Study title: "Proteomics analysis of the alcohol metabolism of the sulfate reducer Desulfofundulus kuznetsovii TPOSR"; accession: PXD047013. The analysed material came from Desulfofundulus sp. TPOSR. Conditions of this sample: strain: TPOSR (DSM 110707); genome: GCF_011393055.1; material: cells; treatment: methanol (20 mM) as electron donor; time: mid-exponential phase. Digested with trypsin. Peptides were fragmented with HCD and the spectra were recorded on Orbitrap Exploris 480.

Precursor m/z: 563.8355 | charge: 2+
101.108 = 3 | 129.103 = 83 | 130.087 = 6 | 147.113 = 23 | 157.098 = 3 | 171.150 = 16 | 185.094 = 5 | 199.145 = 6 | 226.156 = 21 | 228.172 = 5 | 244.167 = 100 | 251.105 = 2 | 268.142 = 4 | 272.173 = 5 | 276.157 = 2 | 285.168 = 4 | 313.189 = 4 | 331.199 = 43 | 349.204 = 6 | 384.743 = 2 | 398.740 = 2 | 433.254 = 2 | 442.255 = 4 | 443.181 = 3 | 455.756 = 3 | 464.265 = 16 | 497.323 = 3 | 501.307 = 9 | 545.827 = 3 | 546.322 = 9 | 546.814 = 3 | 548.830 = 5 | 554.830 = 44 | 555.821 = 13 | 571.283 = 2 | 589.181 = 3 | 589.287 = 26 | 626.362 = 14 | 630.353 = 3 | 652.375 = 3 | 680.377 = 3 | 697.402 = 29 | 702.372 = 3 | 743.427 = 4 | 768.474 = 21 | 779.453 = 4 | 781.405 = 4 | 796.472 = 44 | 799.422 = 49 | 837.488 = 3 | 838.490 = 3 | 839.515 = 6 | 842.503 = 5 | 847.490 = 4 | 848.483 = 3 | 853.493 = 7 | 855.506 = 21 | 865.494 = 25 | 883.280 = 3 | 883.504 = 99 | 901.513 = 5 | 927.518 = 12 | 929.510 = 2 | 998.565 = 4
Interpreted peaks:
* 147.113 = y1
* 244.167 = y2
* 331.199 = y3
* 501.307 = y5
* 630.353 = y6
* 743.427 = y7
* 842.503 = y8
* 285.168 = b2
* 497.323 = b4
* 626.362 = b5
* 697.402 = b6
* 349.204 = b6++
* 796.472 = b7
* 398.740 = b7++
* 883.504 = b8
* 442.255 = b8++
* 129.103 = y1-H2O
* 130.087 = y1-NH3
* 226.156 = y2-H2O
* 313.189 = y3-H2O
* 268.142 = b2-NH3
* 680.377 = b6-NH3
* 779.453 = b7-NH3
* 865.494 = b8-H2O
* 433.254 = b8-H2O++
* 768.474 = a7
* 855.506 = a8
* 554.830 = p-H2O++
* 157.098 = internal-SP-CO
* 185.094 = internal-SP
* 101.108 = imm. K
Sequences that fit:
* QRVLEAVSPK, probability 99%
Error: +5.2 ppm | Explained intensity: 73% | Bonds covered: 8 of 9 | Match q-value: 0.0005 | Order not shown by the fragments: Q1-R2